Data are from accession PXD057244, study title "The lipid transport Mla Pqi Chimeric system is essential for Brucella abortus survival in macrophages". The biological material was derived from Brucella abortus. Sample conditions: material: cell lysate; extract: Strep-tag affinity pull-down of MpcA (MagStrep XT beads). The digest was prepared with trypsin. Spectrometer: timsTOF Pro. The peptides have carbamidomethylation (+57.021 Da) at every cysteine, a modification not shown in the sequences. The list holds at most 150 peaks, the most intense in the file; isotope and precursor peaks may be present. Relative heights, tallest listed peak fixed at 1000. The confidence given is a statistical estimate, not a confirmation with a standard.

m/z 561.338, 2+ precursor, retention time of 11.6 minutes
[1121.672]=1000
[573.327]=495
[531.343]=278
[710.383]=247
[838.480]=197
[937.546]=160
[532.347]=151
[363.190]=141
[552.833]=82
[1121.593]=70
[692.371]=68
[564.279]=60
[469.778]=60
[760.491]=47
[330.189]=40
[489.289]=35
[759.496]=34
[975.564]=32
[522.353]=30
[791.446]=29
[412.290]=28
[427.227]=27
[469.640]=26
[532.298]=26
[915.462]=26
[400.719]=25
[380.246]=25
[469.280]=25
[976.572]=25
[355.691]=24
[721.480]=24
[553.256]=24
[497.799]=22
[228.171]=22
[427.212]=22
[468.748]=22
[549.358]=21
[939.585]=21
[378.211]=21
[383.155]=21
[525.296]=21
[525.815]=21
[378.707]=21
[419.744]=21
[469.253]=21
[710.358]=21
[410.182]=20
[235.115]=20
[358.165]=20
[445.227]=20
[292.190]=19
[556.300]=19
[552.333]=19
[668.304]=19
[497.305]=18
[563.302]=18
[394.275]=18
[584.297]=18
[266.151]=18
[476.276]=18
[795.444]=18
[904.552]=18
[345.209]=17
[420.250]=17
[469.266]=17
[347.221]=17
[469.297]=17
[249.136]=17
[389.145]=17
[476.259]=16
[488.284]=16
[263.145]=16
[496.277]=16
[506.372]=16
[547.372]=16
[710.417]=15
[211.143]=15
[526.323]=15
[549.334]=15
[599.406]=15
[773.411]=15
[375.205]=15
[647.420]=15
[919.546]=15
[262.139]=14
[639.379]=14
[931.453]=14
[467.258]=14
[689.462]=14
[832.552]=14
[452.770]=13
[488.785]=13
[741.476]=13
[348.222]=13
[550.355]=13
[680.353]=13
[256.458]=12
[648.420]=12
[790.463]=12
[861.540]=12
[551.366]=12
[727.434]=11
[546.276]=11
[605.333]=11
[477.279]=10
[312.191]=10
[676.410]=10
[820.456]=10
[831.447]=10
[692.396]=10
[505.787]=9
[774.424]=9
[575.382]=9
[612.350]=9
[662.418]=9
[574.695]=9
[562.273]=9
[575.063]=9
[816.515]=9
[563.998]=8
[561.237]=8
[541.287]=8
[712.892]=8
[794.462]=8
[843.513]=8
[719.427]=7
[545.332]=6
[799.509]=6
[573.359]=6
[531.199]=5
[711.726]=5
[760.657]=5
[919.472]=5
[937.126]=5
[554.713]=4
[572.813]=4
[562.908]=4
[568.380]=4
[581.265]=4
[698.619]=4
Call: ALVKHPLTDK
Posterior probability: 0.99
Next best: nothing close
Modifications: none | Chemical formula: C51H88N14O14 | Calculated mass: 1120.6604 Da | Matched intensity: 66% | Bonds covered: 9 of 9 | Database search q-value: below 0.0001 | Protein match: Probable transaldolase (tal, Q57B82) | Location: 191-200
Ion assignments:
y_2: 262.14
y_3: 363.19
y_4: 476.28
y_5: 573.33
y_6: 710.38
y_6++: 355.69
y_7: 838.48
y_7++: 419.74
y_8: 937.55
y_8++: 469.28
y_9++: 525.82
b_4: 412.29
b_5: 549.36
b_7: 759.50
b_7++: 380.25
b_9: 975.56
b_9++: 488.28
y_5-NH3: 556.30
y_6-H2O: 692.37
y_7-H2O: 820.46
y_8-H2O: 919.55
b_4-H2O: 394.28
b_5-H2O: 531.34
b_7-H2O: 741.48
b_8-NH3: 843.51
p-H2O++: 552.33
p-NH3++: 552.83
p: 1121.67
PL internal: 211.14
VK internal: 228.17
PLT internal: 312.19
y_4 13C: 477.28
b_9++ 13C: 488.79
b_5-H2O 13C: 532.35
b_9 13C: 976.57